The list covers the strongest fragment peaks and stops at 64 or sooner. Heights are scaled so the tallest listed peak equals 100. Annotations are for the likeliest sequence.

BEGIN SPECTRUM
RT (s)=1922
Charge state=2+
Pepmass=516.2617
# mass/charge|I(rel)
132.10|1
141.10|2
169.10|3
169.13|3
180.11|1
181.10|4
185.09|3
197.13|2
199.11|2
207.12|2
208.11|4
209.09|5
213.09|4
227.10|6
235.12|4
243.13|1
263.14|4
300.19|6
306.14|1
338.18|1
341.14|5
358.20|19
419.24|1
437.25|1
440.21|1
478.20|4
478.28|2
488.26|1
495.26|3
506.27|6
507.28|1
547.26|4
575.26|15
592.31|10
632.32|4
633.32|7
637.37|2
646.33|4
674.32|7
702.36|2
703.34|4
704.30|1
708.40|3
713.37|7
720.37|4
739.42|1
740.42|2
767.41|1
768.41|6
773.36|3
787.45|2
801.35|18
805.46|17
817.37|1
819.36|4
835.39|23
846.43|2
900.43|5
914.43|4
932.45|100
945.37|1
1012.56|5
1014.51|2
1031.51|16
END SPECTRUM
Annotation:
132.10 → y1+
358.20 → y3+
495.26 → y4+
592.31 → y5+
720.37 → y6+
835.39 → y7+
932.45 → y8+
197.13 → b2+
440.21 → b4+
674.32 → b6+
900.43 → b8+
243.13 → y2-H2O+
702.36 → y6-H2O+
703.34 → y6-NH3+
914.43 → y8-H2O+
169.13 → a2+
646.33 → a6+
1031.51 → precursor+
185.09 → internal-PD-CO
199.11 → internal-PE-CO
207.12 → internal-PH-CO
209.09 → internal-PE-H2O
213.09 → internal-PD
227.10 → internal-PE
235.12 → internal-PH
341.14 → internal-PDQ
478.20 → internal-DQPH
575.26 → internal-PDQPH
Top hit: VPDQPHPEI
Posterior probability: 0.99
Modified residues: none; Formula: C46H70N12O15; Theoretical neutral mass: 1030.5084 Da; Matched intensity: 66%; Backbone bonds with an ion: 7 of 8

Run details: Sample organism: Homo sapiens. Experimental condition: strain: C1R.B*07:02; material: B-lymphoblastoid cells; genotype: transfected with HLA-B*07:02; treatment: uninfected; extract: HLA class I peptides immunopurified with W6/32 antibody; fraction: pool 2. Which protease was used? None; the peptides were measured undigested. Instrument = Q Exactive.